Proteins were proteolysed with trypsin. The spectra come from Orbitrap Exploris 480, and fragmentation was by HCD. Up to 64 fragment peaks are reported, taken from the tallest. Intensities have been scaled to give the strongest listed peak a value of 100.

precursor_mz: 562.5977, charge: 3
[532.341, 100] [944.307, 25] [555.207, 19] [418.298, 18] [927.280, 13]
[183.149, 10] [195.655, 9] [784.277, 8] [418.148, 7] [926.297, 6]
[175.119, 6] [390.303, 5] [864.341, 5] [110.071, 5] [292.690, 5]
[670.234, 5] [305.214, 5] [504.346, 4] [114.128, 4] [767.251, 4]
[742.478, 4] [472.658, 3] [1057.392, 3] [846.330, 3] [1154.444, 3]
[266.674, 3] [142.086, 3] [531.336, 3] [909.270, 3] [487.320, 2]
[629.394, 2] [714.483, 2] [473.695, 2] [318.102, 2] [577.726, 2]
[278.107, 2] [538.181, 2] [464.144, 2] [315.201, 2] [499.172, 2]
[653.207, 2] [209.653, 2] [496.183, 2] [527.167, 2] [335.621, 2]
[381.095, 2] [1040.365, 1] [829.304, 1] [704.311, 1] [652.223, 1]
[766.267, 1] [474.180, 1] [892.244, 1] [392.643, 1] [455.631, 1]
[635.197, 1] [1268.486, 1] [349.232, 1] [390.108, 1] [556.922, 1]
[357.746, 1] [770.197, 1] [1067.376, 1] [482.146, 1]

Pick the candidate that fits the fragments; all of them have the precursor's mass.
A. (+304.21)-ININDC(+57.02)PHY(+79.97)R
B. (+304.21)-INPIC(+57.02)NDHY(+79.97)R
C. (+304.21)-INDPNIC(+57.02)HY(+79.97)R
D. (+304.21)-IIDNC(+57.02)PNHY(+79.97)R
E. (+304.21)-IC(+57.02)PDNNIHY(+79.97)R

Pick B, (+304.21)-INPIC(+57.02)NDHY(+79.97)R.

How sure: 99%
Peaks accounted for:
175.119  y1
418.148  y2
555.207  y3
278.107  y3(2+)
670.234  y4
335.621  y4(2+)
784.277  y5
392.643  y5(2+)
944.307  y6
472.658  y6(2+)
1057.392  y7
1154.444  y8
577.726  y8(2+)
1268.486  y9
418.298  b1
532.341  b2
629.394  b3
742.478  b4
538.181  y3-NH3
652.223  y4-H2O
653.207  y4-NH3
766.267  y5-H2O
767.251  y5-NH3
926.297  y6-H2O
927.280  y6-NH3
464.144  y6-NH3(2+)
1040.365  y7-NH3
390.303  a1
504.346  a2
714.483  a4
556.922  prec-NH3(3+)
381.095  int HY(+79.97)
390.108  int C(+57.02)ND
527.167  int C(+57.02)NDH
110.071  Imm-H
305.214  whole tag